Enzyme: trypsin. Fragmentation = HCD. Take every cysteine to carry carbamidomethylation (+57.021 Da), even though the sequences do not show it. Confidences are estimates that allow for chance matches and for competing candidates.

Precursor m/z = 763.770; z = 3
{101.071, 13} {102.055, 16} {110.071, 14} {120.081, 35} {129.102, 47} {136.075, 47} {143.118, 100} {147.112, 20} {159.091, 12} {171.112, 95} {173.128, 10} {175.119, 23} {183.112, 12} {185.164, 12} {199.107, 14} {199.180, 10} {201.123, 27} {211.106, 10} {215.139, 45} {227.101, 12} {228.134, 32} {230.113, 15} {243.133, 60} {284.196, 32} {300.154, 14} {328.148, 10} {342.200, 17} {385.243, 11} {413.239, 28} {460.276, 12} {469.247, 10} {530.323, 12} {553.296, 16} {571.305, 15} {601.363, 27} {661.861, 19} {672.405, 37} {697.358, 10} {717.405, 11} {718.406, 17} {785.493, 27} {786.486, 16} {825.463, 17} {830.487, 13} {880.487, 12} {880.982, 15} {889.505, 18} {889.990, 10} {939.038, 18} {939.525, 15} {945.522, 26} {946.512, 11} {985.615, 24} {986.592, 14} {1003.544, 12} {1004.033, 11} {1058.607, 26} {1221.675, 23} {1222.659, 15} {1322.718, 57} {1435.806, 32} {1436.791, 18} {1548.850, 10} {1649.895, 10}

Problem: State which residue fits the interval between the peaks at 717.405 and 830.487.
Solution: The spacing comes out at 113.082. That corresponds to leucine or isoleucine (L/I), residue mass 113.084.

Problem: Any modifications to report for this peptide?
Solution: Negative.

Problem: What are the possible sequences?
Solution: AVIEVQTLITYIDLKEALEK, firm

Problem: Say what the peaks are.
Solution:
| m/z | ion |
|---|---|
| 101.071 | imm(Q) |
| 102.055 | imm(E) |
| 129.102 | y1-H2O |
| 136.075 | imm(Y) |
| 143.118 | a2 |
| 147.112 | y1 |
| 171.112 | b2 |
| 215.139 | int TL |
| 228.134 | int VQ |
| 230.113 | int QT |
| 243.133 | int IE |
| 284.196 | b3 |
| 342.200 | int VIE |
| 385.243 | a4 |
| 413.239 | b4 |
| 460.276 | y4 |
| 571.305 | y5-H2O |
| 661.861 | y11++ |
| 717.405 | y6 |
| 718.406 | y12++ |
| 825.463 | y14++ |
| 830.487 | y7 |
| 880.487 | y15-H2O++ |
| 880.982 | y15-NH3++ |
| 889.505 | y15++ |
| 939.038 | y16++ |
| 945.522 | y8 |
| 1003.544 | y17++ |
| 1058.607 | y9 |
| 1221.675 | y10 |
| 1322.718 | y11 |
| 1435.806 | y12 |